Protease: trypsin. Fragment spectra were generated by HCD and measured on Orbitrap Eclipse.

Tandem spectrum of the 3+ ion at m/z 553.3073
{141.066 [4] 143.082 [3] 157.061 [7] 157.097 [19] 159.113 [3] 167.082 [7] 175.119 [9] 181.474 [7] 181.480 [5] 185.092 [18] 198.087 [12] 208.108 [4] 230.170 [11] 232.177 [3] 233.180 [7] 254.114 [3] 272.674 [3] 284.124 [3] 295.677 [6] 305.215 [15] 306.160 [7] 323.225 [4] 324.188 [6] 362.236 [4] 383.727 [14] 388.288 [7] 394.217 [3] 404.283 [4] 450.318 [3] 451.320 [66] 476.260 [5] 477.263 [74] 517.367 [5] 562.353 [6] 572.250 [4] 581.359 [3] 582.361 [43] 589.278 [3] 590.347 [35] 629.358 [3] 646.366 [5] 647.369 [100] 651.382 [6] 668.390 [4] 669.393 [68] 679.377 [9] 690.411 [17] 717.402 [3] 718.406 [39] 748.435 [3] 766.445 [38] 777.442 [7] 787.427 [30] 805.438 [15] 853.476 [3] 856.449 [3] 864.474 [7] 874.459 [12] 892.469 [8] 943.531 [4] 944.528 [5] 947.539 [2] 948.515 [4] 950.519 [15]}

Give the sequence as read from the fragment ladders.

Precursor record: m/z 553.3073 | charge 3+ | neutral mass 1656.900 Da.

y ladder (C-terminus first), start = water + proton (19.018):
y1 451.320: +432.302 = K(+304.21)
y2 582.361: +131.041 = M
y3 669.393: +87.032 = S
y4 766.445: +97.052 = P
y5 853.476: +87.031 = S
Final y -> MH+: 804.43 = a gap that this step does not resolve

b ions, from the N-terminus, starting at a proton (1.007):
b1 362.236: +361.229 = G with the terminal +304.21
b2 477.263: +115.027 = D
b3 590.347: +113.084 = L/I
b4 647.369: +57.022 = G
b5 718.406: +71.037 = A
b6 805.438: +87.032 = S
b7 892.469: +87.031 = S

Record: peptide [TMTpro]-GDLGASSPSMK[TMTpro], matched; mass 1656.900 Da, calculated. These steps cannot tell L from I.

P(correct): 99%
Peak labels:
451.320	y1
582.361	y2
669.393	y3
766.445	y4
383.727	y4^2+
853.476	y5
362.236	b1
477.263	b2
590.347	b3
647.369	b4
718.406	b5
805.438	b6
892.469	b7
651.382	y3-H2O
748.435	y4-H2O
629.358	b4-H2O
787.427	b6-H2O
874.459	b7-H2O
562.353	a3
690.411	a5
777.442	a6
864.474	a7
157.097	int SP-CO
167.082	int SP-H2O
185.092	int SP
305.215	cleaved tag